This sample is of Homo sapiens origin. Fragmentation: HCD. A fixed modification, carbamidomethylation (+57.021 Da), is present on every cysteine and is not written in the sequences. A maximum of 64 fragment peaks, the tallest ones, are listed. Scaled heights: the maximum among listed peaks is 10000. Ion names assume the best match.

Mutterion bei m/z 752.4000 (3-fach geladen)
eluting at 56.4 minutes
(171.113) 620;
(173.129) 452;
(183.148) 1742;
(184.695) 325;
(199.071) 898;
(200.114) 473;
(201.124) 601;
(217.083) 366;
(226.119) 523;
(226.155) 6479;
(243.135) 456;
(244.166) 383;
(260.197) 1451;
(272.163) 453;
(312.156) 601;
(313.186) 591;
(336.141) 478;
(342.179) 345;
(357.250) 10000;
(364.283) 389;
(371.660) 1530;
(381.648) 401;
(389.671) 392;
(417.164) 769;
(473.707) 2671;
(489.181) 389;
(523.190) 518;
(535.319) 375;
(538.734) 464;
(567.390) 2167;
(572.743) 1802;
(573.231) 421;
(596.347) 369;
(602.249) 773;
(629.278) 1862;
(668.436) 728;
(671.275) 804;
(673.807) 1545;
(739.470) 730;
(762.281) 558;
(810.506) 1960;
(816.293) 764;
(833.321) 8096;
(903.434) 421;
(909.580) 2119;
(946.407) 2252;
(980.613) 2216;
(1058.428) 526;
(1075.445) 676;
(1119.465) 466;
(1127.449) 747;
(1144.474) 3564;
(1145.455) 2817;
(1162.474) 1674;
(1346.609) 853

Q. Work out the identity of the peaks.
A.
- y(2), 260.20
- y(3), 357.25
- y(5), 567.39
- y(6), 668.44
- y(7), 739.47
- y(8), 810.51
- y(9), 909.58
- y(10), 980.61
- b(1), 200.11
- b(5), 602.25
- b(6), 762.28
- b(6)^2, 381.65
- b(7), 833.32
- b(7)^2, 417.16
- b(8), 946.41
- b(8)^2, 473.71
- b(9), 1075.45
- b(10), 1162.47
- b(12), 1346.61
- b(12)^2, 673.81
- b(7)-NH3, 816.29
- b(9)-NH3, 1058.43
- b(10)-H2O, 1144.47
- b(10)-NH3, 1145.46
- b(10)-H2O^2, 572.74
- b(10)-NH3^2, 573.23
- b(11)-H2O^2, 629.28
- AV internal, 171.11
- SI-CO internal, 173.13
- TD-H2O internal, 199.07
- SI internal, 201.12
- TD internal, 217.08
- PK internal, 226.16
- IE internal, 243.14
- SIA internal, 272.16
- AVAA internal, 313.19

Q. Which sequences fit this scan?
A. (carb)-RGTDECAIESIAVAATPIPKL
How sure: highly likely, 90%

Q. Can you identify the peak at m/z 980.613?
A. m/z 980.613 is identified as y(10), representing the last 10 residues (AVAATPIPKL), charge 1+.

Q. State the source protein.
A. Dipeptidyl peptidase 1 (CTSC, P53634), residues 443 to 463.

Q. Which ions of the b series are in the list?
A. b1, b5, b6, b7, b8, b9, b10 and b12.

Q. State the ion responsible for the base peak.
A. Ion: y(3). m/z: 357.250. Corresponds to the last 3 residues (PKL), charge 1+.